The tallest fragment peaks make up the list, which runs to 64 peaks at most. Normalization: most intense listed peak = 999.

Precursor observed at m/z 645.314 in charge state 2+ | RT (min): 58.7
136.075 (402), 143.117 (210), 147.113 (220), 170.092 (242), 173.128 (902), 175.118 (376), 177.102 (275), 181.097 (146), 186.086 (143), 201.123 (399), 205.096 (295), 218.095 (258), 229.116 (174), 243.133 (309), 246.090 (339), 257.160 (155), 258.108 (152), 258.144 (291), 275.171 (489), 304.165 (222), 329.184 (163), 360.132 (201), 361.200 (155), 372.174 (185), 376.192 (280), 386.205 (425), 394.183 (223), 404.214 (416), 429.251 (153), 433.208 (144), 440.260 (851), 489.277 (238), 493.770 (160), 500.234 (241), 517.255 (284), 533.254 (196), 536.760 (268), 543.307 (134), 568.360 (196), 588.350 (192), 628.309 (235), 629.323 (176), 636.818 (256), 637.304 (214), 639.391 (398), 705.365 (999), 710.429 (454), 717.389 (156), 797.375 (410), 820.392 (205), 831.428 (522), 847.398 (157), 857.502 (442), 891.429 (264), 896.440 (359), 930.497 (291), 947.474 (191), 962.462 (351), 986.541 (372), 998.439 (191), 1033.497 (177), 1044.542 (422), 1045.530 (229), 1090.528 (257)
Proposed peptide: NMNVNEVISNR
Confidence in the match: high
Modified residues: none; Cleavages seen: 8 of 10; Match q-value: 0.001; Cleavage: one end was not made by the enzyme
Fragment annotation:
m/z 175.12: y1
m/z 218.10: a2
m/z 246.09: b2
m/z 360.13: b3
m/z 376.19: y3
m/z 489.28: y4
m/z 588.35: y5
m/z 717.39: y6
m/z 831.43: y7
m/z 930.50: y8
m/z 1044.54: y9

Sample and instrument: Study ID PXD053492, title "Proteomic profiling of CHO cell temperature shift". The specimen is from Cricetulus griseus. The sample: strain: CHO-K1 (monoclonal antibody producing); material: cells; medium: SFM-II; treatment: temperature shift to 31 °C. The proteins underwent trypsin digestion. Setup: Orbitrap Eclipse, HCD.